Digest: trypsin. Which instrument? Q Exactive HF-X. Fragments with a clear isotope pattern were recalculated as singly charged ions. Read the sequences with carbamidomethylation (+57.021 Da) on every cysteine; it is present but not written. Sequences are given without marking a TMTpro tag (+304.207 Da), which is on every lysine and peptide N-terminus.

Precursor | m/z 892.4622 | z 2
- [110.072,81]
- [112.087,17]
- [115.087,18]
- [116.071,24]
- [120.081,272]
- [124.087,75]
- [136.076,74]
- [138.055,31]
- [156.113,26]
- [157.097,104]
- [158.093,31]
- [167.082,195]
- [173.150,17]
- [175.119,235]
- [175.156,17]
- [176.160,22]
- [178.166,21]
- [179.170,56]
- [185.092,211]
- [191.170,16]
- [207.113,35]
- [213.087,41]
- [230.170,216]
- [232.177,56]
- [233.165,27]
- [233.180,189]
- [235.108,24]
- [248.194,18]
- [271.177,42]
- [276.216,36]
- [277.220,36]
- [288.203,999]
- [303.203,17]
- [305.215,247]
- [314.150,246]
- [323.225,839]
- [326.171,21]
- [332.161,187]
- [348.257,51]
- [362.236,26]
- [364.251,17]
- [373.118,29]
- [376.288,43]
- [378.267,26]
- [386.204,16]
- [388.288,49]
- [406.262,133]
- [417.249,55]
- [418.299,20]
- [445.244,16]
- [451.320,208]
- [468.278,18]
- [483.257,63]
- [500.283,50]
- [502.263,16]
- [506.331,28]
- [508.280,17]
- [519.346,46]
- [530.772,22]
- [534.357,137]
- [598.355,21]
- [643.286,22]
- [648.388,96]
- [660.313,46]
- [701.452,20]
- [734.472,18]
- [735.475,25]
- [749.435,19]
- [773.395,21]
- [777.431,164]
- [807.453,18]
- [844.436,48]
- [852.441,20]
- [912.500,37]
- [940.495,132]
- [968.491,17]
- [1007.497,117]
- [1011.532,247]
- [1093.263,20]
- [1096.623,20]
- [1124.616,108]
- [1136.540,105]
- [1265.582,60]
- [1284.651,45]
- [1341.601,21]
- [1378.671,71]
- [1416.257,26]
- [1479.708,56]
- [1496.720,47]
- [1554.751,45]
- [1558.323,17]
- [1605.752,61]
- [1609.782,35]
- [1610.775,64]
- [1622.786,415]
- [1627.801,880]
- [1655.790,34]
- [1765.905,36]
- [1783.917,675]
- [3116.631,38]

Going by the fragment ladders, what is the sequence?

Precursor: m/z 892.4622; charge: 2+; neutral mass: 1782.910 Da.

Reading the y ions from the C-terminus, with water plus a proton (19.018) as the start:
y1 175.119: +156.101 = R
y2 288.203: +113.084 = L/I
y4 500.283: +212.080 = a mass that would fit D + P
y5 660.313: +160.030 = C(+57.02)
y6 773.395: +113.082 = L/I
y7 844.436: +71.041 = A
y8 1007.497: +163.061 = Y
y9 1136.540: +129.043 = E
y10 1265.582: +129.042 = E
y11 1378.671: +113.089 = L/I
Interval from the last y ion to the full peptide (MH+): 405.25 = T with the terminal +304.21

b-ion ladder, read starting at the N-terminus, from a single proton (1.007):
b1 406.262: +405.255 = T with the terminal +304.21
b2 519.346: +113.084 = L/I
b3 648.388: +129.042 = E
b4 777.431: +129.043 = E
b5 940.495: +163.064 = Y
b6 1011.532: +71.037 = A
b7 1124.616: +113.084 = L/I
b8 1284.651: +160.035 = C(+57.02)
b10 1496.720: +212.069 = a mass that would fit D + P
MH+ less water exceeds the last b ion by 269.19, corresponding to a mass that would fit L/I + R

These steps get as far as TLEEYALC[212.069]LR, leaving the gaps open. Read L as L or I.

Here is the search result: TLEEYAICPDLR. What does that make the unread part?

- PD: calculated 212.080, observed 212.069
The peptide's calculated mass is 1782.915 Da.

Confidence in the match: 99%
Peak identities: imm. R-NH3 (112.09) | imm. Y (136.08) | y1-NH3 (158.09) | y1 (175.12) | y2-NH3 (271.18) | y2 (288.20) | whole tag (305.22) | internal PDL (326.17) | internal CPD (373.12) | a1 (378.27) | y3-NH3 (386.20) | b1 (406.26) | y4-NH3 (483.26) | y4 (500.28) | b2 (519.35) | y5-NH3 (643.29) | b3 (648.39) | y5 (660.31) | a4 (749.44) | y6 (773.40) | b4 (777.43) | y7 (844.44) | a5 (912.50) | b5 (940.50) | y8 (1007.50) | b6 (1011.53) | a7 (1096.62) | b7 (1124.62) | y9 (1136.54) | y10 (1265.58) | b8 (1284.65) | y11 (1378.67) | b10 (1496.72) | prec (1783.92)